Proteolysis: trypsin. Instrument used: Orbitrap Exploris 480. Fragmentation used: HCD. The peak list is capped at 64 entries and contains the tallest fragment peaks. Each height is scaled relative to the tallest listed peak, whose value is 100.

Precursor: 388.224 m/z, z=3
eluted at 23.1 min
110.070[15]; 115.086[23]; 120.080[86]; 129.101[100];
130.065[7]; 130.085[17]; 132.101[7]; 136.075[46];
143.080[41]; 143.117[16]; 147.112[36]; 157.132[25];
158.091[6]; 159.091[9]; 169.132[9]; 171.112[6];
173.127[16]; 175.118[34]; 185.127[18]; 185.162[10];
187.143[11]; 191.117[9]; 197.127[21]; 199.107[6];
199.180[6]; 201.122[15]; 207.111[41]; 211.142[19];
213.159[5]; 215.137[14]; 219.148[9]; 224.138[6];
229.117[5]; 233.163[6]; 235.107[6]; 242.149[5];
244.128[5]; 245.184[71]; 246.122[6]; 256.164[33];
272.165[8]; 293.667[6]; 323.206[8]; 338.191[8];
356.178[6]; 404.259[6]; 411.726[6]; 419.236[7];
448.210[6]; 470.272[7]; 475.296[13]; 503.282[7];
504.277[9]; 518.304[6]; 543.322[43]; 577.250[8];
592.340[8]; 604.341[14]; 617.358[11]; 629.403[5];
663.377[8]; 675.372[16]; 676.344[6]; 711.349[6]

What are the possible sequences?
QLVFAEATRK
Probability: 99%

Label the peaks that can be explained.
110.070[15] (n/a); 115.086[23] (n/a); 120.080[86] (immonium F); 129.101[100] (y(1)-H2O);
130.065[7] (n/a); 130.085[17] (y(1)-NH3); 132.101[7] (n/a); 136.075[46] (n/a);
143.080[41] (n/a); 143.117[16] (n/a); 147.112[36] (y(1)); 157.132[25] (n/a);
158.091[6] (n/a); 159.091[9] (n/a); 169.132[9] (n/a); 171.112[6] (n/a);
173.127[16] (n/a); 175.118[34] (n/a); 185.127[18] (n/a); 185.162[10] (n/a);
187.143[11] (n/a); 191.117[9] (n/a); 197.127[21] (n/a); 199.107[6] (n/a);
199.180[6] (n/a); 201.122[15] (n/a); 207.111[41] (n/a); 211.142[19] (n/a);
213.159[5] (n/a); 215.137[14] (n/a); 219.148[9] (n/a); 224.138[6] (b(2)-H2O);
229.117[5] (n/a); 233.163[6] (n/a); 235.107[6] (n/a); 242.149[5] (b(2));
244.128[5] (n/a); 245.184[71] (n/a); 246.122[6] (n/a); 256.164[33] (n/a);
272.165[8] (n/a); 293.667[6] (y(5)-H2O++); 323.206[8] (b(3)-H2O); 338.191[8] (y(6)++);
356.178[6] (n/a); 404.259[6] (y(3)); 411.726[6] (y(7)++); 419.236[7] (n/a);
448.210[6] (n/a); 470.272[7] (b(4)-H2O); 475.296[13] (y(4)); 503.282[7] (n/a);
504.277[9] (n/a); 518.304[6] (n/a); 543.322[43] (n/a); 577.250[8] (n/a);
592.340[8] (n/a); 604.341[14] (y(5)); 617.358[11] (n/a); 629.403[5] (n/a);
663.377[8] (n/a); 675.372[16] (y(6)); 676.344[6] (n/a); 711.349[6] (n/a)